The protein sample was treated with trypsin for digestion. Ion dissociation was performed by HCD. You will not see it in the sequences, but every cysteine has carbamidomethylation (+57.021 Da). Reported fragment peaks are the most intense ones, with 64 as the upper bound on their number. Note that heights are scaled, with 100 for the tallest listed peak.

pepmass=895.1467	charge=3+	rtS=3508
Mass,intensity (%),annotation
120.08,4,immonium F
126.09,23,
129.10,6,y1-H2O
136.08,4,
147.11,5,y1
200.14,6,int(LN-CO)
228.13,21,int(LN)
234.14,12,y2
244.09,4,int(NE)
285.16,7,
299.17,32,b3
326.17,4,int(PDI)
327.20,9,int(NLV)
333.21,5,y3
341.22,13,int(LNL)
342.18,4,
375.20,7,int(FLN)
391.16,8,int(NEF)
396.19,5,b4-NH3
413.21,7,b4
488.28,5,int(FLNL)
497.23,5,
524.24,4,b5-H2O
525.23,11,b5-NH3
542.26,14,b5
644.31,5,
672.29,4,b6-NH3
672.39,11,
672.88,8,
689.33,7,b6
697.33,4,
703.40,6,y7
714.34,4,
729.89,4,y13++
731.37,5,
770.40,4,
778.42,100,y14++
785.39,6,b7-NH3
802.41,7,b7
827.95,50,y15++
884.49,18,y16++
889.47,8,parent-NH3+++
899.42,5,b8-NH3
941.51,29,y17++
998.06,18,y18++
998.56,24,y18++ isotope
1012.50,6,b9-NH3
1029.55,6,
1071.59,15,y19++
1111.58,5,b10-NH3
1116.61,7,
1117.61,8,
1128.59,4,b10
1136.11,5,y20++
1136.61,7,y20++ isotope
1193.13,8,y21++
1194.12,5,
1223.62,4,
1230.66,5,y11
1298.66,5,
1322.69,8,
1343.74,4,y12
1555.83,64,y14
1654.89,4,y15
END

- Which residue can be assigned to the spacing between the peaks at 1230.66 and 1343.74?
  The residue matching the gap of 113.08 is leucine or isoleucine (L/I), residue mass 113.08.

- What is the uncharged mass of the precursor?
  The calculation (m/z − 1.00728) × 3 returns 2682.418 Da.

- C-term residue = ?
  Lysine, K.

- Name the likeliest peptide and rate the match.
  (+42.01)-AGKNEFLNLVPDIEEIRPSSVVSK
Estimated confidence: very strong